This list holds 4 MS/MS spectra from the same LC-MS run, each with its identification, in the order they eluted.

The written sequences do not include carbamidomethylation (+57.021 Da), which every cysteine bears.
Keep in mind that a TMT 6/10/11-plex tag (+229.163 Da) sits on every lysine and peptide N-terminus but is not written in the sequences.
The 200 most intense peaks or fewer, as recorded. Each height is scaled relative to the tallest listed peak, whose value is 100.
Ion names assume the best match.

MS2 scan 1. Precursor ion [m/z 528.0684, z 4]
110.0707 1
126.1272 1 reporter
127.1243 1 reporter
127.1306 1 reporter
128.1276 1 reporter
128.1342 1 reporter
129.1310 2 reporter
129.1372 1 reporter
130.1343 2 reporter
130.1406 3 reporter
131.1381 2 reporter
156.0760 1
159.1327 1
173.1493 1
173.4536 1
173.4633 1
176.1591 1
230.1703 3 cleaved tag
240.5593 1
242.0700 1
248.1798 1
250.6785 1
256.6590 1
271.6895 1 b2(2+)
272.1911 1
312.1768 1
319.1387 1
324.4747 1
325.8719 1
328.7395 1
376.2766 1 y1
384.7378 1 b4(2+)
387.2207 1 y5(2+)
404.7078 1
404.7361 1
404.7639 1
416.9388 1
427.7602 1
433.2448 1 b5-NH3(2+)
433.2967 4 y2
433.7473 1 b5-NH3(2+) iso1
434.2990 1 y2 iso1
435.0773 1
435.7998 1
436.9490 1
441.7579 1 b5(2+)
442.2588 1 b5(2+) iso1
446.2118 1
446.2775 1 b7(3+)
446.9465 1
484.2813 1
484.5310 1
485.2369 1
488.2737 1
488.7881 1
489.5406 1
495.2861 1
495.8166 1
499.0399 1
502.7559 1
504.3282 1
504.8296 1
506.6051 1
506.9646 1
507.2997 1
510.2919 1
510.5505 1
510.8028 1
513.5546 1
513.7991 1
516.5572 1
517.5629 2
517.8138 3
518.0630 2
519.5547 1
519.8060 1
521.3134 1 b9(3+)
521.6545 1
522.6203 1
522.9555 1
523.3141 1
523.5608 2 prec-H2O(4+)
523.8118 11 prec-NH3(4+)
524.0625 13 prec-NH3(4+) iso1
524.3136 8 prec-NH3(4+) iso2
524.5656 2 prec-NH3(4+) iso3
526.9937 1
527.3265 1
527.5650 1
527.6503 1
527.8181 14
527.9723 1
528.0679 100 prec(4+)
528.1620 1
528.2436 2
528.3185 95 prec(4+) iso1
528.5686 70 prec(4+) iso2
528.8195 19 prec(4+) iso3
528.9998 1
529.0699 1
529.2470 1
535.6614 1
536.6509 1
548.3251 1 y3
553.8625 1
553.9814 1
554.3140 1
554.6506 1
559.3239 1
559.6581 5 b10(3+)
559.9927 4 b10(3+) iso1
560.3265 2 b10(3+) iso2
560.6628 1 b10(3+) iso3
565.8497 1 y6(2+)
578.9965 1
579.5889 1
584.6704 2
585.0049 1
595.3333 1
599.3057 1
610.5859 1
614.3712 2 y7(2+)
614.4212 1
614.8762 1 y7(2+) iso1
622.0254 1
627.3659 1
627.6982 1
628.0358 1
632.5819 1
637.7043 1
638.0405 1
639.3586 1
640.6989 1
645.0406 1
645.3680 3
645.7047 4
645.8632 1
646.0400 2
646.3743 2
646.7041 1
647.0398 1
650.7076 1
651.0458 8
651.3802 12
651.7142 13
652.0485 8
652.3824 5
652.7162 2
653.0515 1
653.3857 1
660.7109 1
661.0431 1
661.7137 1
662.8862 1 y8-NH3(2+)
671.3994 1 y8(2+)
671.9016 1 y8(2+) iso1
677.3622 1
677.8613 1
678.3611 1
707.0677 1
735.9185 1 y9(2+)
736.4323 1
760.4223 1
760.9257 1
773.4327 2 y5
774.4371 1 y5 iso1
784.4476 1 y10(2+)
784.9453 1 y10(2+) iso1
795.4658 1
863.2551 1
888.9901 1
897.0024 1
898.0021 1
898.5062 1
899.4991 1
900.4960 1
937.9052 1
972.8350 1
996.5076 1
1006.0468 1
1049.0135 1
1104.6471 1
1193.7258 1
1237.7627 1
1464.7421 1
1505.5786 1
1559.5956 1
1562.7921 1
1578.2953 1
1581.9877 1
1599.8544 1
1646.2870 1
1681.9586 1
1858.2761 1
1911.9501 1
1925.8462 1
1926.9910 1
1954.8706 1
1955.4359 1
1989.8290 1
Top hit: RRPENPKPQDGK
Conf.: confident
Competing matches: n/a
Precursor error: +1.0 ppm
Backbone bonds with an ion: 9 of 11
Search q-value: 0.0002
Protein: Y-box-binding protein 1 (YBX1, P67809)
Residues: 290-301

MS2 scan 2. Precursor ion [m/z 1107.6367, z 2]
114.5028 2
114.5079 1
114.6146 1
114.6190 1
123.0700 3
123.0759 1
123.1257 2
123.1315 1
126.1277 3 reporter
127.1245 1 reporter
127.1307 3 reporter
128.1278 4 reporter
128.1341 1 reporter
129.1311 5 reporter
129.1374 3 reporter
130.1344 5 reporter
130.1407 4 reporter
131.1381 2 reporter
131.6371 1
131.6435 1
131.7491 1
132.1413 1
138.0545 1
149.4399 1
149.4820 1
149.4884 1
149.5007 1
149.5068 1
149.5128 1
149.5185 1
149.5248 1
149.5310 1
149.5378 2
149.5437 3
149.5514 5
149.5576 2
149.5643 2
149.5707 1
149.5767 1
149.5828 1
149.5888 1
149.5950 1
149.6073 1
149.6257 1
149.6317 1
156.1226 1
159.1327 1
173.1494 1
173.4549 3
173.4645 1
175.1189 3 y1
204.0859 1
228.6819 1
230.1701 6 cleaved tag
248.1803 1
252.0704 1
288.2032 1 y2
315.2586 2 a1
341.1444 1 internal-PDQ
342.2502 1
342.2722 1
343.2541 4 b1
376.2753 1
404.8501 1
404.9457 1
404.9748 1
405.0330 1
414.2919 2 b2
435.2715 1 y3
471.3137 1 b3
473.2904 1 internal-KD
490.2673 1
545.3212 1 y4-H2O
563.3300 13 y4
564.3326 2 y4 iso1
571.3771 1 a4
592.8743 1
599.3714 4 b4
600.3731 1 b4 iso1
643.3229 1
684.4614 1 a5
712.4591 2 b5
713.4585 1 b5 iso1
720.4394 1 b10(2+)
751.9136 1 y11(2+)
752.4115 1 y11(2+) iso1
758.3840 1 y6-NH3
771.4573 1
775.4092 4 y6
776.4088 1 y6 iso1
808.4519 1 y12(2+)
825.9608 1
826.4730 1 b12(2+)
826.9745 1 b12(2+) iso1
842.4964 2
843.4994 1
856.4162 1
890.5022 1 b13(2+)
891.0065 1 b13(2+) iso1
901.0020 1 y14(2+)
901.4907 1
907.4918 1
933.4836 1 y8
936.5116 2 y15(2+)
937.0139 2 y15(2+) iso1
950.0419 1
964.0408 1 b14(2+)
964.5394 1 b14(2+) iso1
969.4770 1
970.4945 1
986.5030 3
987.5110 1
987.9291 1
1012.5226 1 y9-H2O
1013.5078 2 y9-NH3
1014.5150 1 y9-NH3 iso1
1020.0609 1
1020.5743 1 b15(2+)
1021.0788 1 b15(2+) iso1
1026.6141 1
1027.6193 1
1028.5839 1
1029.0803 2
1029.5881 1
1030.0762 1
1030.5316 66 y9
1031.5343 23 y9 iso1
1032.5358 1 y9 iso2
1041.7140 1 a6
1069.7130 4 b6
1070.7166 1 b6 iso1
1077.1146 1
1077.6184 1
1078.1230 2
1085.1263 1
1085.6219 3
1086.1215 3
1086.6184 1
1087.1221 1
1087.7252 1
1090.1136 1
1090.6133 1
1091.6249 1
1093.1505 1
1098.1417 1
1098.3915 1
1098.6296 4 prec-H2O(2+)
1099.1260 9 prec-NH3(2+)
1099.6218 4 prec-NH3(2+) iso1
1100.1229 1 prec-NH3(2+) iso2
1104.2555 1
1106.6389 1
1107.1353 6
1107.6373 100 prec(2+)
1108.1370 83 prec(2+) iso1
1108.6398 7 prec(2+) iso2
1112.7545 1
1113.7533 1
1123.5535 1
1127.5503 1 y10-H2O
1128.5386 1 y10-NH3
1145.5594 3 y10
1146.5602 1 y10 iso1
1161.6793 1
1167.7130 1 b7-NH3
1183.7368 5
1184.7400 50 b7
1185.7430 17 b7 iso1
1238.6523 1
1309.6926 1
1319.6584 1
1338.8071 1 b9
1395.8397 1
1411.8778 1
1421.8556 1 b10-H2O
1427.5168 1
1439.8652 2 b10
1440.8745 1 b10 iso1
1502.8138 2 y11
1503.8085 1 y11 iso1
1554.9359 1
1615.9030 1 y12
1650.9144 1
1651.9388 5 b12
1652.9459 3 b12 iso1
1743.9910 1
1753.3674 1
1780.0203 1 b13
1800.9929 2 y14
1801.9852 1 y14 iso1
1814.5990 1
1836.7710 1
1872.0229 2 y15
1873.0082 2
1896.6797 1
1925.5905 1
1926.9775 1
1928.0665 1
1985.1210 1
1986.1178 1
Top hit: IAGQLKDPGTPDQFLR
Conf.: confident
Competing matches: n/a
Precursor error: +0.7 ppm
Backbone bonds with an ion: 14 of 15
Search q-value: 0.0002
Protein: Sulfotransferase 2B1 (SULT2B1, O00204)
Residues: 162-177

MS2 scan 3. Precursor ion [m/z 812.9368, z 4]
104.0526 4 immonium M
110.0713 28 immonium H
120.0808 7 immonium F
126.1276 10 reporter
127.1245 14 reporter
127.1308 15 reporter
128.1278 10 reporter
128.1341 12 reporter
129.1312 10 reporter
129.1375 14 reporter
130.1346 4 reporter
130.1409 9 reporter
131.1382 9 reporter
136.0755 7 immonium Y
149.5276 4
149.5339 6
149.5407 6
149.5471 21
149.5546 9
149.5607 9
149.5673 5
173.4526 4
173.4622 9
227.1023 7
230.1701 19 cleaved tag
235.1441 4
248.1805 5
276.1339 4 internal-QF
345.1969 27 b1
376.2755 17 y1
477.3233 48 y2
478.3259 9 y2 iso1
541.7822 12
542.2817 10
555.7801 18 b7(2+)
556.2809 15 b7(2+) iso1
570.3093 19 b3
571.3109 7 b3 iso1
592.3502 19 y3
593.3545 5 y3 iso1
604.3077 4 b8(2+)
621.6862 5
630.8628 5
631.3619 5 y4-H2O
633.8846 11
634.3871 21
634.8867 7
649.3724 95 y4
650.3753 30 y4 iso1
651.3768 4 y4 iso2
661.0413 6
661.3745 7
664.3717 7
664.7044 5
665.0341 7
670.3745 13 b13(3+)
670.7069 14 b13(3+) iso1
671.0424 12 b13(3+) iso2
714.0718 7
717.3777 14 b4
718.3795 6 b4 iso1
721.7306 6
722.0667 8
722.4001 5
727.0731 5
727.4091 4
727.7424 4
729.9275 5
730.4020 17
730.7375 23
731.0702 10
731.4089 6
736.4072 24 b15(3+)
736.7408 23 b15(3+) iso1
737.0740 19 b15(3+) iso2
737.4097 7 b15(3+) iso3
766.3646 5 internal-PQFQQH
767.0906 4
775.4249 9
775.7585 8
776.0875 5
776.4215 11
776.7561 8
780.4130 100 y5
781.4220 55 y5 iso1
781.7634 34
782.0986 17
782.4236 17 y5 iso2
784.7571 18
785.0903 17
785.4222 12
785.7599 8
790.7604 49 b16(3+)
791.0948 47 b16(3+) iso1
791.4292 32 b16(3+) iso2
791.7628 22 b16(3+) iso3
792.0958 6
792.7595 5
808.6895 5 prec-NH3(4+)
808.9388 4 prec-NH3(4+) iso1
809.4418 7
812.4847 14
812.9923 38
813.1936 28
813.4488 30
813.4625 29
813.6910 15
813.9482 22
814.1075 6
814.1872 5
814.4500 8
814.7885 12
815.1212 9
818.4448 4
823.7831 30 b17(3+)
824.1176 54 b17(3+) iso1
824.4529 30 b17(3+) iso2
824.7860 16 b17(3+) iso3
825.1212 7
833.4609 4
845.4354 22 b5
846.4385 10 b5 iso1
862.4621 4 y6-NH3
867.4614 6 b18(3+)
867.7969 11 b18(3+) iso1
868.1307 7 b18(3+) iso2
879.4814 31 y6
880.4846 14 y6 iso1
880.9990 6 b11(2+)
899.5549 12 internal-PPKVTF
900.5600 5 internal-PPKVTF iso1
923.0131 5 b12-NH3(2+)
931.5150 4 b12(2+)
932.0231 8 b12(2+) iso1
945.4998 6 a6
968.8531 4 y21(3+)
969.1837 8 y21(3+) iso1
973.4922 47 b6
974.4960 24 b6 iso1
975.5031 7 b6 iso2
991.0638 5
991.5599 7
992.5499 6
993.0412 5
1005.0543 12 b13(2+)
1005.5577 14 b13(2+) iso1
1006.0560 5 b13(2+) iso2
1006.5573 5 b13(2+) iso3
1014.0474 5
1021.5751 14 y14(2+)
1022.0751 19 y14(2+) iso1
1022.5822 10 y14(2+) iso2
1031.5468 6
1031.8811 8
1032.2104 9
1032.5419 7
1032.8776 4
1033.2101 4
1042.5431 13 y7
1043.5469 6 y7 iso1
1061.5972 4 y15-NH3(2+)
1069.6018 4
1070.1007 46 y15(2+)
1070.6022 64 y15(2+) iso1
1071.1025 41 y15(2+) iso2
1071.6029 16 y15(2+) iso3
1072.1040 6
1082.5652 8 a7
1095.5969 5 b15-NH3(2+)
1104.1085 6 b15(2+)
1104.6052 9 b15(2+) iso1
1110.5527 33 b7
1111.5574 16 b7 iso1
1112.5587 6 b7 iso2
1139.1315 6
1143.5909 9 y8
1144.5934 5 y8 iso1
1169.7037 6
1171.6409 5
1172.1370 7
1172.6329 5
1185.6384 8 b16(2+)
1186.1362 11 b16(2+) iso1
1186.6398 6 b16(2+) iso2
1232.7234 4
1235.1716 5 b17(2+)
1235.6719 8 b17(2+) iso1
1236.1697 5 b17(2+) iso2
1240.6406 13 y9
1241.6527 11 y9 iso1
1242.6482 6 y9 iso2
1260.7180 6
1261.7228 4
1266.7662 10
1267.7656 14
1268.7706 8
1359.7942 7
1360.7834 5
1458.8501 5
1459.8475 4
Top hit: DPQFQQHPPKVTFPTYVMGDTK
Conf.: confident
Competing matches: n/a
Precursor error: -3.9 ppm
Backbone bonds with an ion: 18 of 21
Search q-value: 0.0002
Protein: Isoform 3 of Calcium-binding tyrosine phosphorylation-regulated protein (CABYR, O75952-3)
Residues: 232-253

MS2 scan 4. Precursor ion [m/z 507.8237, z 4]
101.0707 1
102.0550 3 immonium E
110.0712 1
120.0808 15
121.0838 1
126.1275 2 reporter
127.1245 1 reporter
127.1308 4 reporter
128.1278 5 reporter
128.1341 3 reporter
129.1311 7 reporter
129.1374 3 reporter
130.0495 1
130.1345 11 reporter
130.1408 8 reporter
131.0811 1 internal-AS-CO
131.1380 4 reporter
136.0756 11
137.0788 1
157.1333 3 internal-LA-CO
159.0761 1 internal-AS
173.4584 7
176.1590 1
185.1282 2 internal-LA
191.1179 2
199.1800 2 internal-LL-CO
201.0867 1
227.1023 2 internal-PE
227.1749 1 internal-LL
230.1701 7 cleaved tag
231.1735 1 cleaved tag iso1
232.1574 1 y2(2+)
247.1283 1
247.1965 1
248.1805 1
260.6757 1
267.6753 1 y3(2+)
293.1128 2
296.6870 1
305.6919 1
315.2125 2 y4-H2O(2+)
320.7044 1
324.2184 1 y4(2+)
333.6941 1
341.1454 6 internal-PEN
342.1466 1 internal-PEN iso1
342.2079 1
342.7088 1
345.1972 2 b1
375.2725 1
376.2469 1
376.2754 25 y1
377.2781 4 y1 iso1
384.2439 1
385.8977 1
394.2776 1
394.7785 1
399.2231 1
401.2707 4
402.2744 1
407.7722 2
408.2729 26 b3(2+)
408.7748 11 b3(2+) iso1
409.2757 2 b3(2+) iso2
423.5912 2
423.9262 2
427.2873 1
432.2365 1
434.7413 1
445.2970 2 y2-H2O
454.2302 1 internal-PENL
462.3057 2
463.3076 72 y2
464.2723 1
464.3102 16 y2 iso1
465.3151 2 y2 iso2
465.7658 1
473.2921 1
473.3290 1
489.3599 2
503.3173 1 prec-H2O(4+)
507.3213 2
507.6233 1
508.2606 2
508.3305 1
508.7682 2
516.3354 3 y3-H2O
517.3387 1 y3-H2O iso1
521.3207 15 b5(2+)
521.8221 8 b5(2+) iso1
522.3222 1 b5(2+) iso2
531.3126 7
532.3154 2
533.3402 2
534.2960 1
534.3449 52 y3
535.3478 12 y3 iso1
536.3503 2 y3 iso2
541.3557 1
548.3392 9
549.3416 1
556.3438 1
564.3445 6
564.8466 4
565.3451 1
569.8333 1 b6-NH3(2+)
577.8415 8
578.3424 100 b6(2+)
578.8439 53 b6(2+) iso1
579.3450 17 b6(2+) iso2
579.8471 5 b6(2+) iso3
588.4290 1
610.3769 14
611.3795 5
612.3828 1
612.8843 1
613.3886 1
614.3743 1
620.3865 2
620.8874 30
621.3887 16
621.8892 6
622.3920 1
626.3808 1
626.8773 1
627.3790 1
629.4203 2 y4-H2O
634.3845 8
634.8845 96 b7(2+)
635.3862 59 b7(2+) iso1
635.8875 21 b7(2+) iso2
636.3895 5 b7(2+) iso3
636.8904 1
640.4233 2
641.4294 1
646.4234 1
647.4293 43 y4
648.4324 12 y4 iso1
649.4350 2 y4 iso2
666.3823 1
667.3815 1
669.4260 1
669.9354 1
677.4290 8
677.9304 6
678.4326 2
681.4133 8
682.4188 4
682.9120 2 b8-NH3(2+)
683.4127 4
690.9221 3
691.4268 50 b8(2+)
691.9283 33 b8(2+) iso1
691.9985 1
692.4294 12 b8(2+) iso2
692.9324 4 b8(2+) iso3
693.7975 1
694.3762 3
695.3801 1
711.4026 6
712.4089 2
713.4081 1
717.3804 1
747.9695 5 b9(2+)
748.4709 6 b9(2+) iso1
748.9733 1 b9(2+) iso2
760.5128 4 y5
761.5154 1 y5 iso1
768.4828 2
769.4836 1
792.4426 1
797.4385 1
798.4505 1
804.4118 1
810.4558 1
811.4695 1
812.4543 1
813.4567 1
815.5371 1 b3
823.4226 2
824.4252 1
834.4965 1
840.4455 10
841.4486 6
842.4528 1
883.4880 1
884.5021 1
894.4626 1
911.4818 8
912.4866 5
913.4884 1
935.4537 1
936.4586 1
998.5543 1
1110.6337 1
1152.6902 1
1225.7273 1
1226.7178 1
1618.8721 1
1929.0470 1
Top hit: DLKPENLLLASK
Conf.: confident
Competing matches: n/a
Precursor error: +2.8 ppm
Backbone bonds with an ion: 9 of 11
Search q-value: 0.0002

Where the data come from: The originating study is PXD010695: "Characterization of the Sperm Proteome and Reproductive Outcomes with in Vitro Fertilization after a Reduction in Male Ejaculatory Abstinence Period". Derived from Homo sapiens. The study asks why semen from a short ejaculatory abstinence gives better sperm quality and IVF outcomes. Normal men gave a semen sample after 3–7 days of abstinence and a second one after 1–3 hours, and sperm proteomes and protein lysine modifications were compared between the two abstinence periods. Recorded for this sample: material: sperm from semen; clinical group: normal. Enzymatic digestion was performed using trypsin. Tandem mass spectra were obtained on Orbitrap Fusion by means of HCD fragmentation.